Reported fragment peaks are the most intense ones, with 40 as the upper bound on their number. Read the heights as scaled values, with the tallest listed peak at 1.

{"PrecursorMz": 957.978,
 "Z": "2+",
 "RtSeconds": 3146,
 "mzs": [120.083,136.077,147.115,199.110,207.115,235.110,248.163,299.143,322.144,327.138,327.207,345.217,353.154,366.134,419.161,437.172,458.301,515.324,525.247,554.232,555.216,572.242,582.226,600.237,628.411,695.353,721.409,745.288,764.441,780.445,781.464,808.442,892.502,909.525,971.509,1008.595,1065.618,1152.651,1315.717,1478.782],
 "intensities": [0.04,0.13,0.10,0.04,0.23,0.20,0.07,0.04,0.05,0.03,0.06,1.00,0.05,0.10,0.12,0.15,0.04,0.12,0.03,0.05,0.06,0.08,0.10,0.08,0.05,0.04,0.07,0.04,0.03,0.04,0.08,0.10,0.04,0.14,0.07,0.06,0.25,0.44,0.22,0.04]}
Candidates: {"SFSDYYSGVQH(ox)IGIPTK": "high"}
Elemental formula: C87H127N21O28
Monoisotopic mass: 1913.9159 Da
Matched intensity: 89%
Bond coverage: 15 of 16
Measured neutral mass: 1913.941 Da
Fragment assignments: immonium F at 120.083, immonium Y at 136.077, y1 at 147.115, int(PT) at 199.110, a2 at 207.115, b2 at 235.110, y2 at 248.163, int(YY-CO) at 299.143, b3 at 322.144, int(YY) at 327.138, y3-H2O at 327.207, y3 at 345.217, int(SDY) at 366.134, b4-H2O at 419.161, b4 at 437.172, y4 at 458.301, y5 at 515.324, a5 at 572.242, b5-H2O at 582.226, b5 at 600.237, y6 at 628.411, b6-H2O at 745.288, y7-NH3 at 764.441, y7 at 781.464, y8-NH3 at 892.502, y8 at 909.525, y9 at 1008.595, y10 at 1065.618, y11 at 1152.651, y12 at 1315.717, y13 at 1478.782

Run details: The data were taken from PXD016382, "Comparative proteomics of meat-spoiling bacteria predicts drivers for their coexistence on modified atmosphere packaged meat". Digestion: trypsin. The spectra come from Q Exactive HF-X, and fragmentation was by HCD.